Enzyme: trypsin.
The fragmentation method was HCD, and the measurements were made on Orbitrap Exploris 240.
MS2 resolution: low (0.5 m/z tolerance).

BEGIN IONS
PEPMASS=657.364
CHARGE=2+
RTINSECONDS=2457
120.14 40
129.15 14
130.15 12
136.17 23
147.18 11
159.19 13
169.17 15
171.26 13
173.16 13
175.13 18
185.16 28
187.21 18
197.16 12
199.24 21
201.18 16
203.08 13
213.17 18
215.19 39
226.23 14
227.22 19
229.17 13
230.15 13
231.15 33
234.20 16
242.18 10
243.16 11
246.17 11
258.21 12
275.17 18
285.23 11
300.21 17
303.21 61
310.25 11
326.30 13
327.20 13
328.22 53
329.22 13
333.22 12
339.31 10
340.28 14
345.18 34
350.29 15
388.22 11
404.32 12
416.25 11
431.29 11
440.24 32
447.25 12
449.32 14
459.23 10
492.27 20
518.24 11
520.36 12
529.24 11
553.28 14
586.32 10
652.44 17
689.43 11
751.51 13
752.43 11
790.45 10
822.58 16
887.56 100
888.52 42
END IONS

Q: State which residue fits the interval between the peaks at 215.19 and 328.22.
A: The interval measures 113.03 and matches leucine or isoleucine (L/I), residue mass 113.08.

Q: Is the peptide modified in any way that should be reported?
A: No.

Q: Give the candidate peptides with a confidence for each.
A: VDLVPTWVTQR
Reliability: 99%

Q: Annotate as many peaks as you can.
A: 175.13 (y1 +R); 303.21 (y2 +Q); 404.32 (y3 +T); 689.43 (y5 +WV); 345.18 (y5++); 790.45 (y6 +T); 887.56 (y7 +P); 215.19 (b2 +VD); 328.22 (b3 +L); 285.23 (y2-H2O); 197.16 (b2-H2O); 310.25 (b3-H2O); 187.21 (a2); 300.21 (a3); 159.19 (imm. W); 888.52 (y7 M+1)

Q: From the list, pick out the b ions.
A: b2 and b3.

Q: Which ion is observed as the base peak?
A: At m/z 887.56 the ion is y7, which denotes the last 7 residues (PTWVTQR), charge 1+.

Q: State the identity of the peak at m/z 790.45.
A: m/z: 790.45 | Ion: y6 | Description: the last 6 residues (TWVTQR), charge 1+

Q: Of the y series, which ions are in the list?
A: y1, y2, y3, y5, y6 and y7.